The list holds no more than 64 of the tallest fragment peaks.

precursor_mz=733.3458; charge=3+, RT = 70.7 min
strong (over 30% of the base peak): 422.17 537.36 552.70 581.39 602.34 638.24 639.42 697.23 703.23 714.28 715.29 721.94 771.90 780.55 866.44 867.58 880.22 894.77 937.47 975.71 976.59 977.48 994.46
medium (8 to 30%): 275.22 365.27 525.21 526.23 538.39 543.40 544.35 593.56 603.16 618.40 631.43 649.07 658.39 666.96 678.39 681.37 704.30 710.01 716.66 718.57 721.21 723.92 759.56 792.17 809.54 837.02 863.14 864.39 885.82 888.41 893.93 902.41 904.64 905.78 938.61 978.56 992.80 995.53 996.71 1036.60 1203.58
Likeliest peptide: C(cam)SYDEHAKLVQEVTDFAK(cm) [less likely]; C(cam)SYDEHAK(cm)LVQEVTDFAK [less likely]
The doubt is over which residue is modified.
Fragment ions for the leading candidate:
526.23: b4
552.70: b9^2
602.34: b10^2
721.94: b12-H2O^2
780.55: b13^2
792.17: b6
837.02: y14^2
863.14: b7
888.41: b15^2
894.77: y15^2
1203.58: b10

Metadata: Organism(s): Mus musculus. Soleus muscle proteins, apparently split into soluble and insoluble fractions, tryptic digestion, LC-MS/MS data-dependent acquisition on LTQ Orbitrap Elite; Mascot search against UniProt, 1% FDR; label-free quantification in Progenesis. Proteins were subjected to digestion with trypsin. Acquisition: CID on LTQ Orbitrap Elite. Fragment masses are of low resolution, good to about 0.5 m/z.